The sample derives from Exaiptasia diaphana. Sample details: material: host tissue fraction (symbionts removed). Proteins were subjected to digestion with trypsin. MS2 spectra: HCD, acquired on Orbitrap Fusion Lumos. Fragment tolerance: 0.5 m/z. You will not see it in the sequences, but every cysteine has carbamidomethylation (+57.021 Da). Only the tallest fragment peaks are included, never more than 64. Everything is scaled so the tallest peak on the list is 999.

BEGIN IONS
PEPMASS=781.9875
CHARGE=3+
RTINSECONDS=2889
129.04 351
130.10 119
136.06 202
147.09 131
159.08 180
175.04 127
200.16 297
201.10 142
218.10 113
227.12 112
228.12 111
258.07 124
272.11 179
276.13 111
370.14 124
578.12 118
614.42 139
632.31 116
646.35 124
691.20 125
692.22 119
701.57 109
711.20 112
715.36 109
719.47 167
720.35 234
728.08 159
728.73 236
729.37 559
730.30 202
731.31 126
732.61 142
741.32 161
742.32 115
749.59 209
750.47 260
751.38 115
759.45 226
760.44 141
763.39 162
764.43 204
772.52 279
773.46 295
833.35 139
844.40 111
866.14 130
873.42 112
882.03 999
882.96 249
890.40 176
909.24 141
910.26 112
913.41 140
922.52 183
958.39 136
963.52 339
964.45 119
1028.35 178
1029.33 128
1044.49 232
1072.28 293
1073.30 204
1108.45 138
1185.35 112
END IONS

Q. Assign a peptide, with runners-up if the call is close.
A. GGSGCYPLDDHLYCQECNAK, probability 0.99

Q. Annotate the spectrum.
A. 147.09 -> y1, 218.10 -> y2, 909.24 -> y7, 1185.35 -> y9, 719.47 -> y11^2+, 833.35 -> y13^2+, 882.03 -> y14^2+, 963.52 -> y15^2+, 129.04 -> y1-18, 200.16 -> y2-18, 1072.28 -> y8 or y17^2+, 136.06 -> immonium Y

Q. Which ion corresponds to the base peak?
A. It is y14^2+ at m/z 882.03: the last 14 residues (PLDDHLYCQECNAK), charge 2+.

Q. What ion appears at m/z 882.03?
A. m/z 882.03 is assigned as y14^2+, that is, the last 14 residues (PLDDHLYCQECNAK), charge 2+.